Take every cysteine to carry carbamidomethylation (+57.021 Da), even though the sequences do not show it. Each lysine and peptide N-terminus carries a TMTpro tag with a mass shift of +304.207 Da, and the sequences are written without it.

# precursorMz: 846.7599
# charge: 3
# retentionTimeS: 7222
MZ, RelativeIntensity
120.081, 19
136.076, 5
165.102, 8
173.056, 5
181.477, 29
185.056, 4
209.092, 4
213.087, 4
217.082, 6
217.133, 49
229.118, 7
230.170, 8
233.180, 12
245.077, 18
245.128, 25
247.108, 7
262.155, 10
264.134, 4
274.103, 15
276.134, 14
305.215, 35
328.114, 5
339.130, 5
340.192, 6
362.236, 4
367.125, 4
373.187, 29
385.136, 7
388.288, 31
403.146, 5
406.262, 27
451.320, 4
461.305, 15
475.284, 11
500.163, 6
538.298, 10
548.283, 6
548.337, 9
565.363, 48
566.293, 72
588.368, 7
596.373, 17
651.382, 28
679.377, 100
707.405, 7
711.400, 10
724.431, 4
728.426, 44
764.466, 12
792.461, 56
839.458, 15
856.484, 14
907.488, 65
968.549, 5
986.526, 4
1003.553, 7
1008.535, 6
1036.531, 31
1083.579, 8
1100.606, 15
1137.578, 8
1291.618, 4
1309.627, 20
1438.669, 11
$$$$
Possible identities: {"TCLLN(+0.98)ETGDEPFQYKN": 0.99}
Chemical formula: C99[13C]14H174N22[15N]4O37S | Calculated monoisotopic mass: 2537.2605 Da | Precursor error: -1.0 ppm | Matched intensity: 81% | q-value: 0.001 | Residues the ladder does not order: G8-D9, K15-N16
Assignments: immonium F 120.081 | immonium Y 136.076 | internal GD 173.056 | internal N(+0.98)E-CO 217.082 | internal PF-CO 217.133 | internal LN(+0.98) 229.118 | internal N(+0.98)E 245.077 | internal PF 245.128 | internal TGD 274.103 | internal FQ 276.134 | cleaved tag 305.215 | internal PFQ 373.187 | internal N(+0.98)ETG 403.146 | b1 406.262 | a2 538.298 | b2-H2O 548.283 | y2-NH3 548.337 | y2 565.363 | b2 566.293 | internal YK 596.373 | a3 651.382 | b3 679.377 | y3-NH3 711.400 | internal QYK 724.431 | y3 728.426 | a4 764.466 | b4 792.461 | y4-NH3 839.458 | y4 856.484 | b5 907.488 | internal PFQYK 968.549 | y5-NH3 986.526 | y5 1003.553 | a6 1008.535 | b6 1036.531 | y6-NH3 1083.579 | y6 1100.606 | b7 1137.578 | b9-H2O 1291.618 | b9 1309.627 | b10 1438.669

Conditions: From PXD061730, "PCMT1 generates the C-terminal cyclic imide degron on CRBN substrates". Species listed for the study: Homo sapiens and Mus musculus. Peptides were produced with trypsin as the protease. Note that the data were acquired on Orbitrap Eclipse with HCD fragmentation.